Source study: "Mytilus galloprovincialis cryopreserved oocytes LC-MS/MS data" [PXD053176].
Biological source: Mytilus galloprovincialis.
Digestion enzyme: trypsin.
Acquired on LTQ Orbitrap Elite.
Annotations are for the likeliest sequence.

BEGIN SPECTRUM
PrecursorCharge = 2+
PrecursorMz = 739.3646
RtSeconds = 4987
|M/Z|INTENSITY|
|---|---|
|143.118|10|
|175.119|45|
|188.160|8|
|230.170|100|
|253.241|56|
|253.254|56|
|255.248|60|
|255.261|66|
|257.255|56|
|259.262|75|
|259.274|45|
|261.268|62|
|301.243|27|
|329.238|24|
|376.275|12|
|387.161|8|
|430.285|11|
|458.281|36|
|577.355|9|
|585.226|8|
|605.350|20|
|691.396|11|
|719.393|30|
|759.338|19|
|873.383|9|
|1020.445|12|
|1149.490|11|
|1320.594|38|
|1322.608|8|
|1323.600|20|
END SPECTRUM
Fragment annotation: 175.119 = y1, 759.338 = y7, 873.383 = y8, 1020.445 = y9, 1149.490 = y10, 329.238 = b1, 458.281 = b2, 605.350 = b3, 719.393 = b4, 387.161 = y3-NH3, 301.243 = a1, 430.285 = a2, 577.355 = a3, 691.396 = a4, 585.226 = internal PSGNND, 230.170 = whole tag
Sequences that fit:
1) (+229.16)-VEFNPSGNNDR, probability 0.99
Modified residues: a TMT 6/10/11-plex tag on the N-terminus
Molecular formula: C59[13C]4H97N18[15N]O22
Calculated monoisotopic mass: 1476.7160 Da
Intensity explained: 40%
Bond coverage: 5 of 10
Protein: Neuronal cell adhesion molecule (MGAL_10B040741, A0A8B6CBW5)
Position in protein: 52-62
Observed mass: 1476.715 Da
Residues the ladder does not order: P5-D10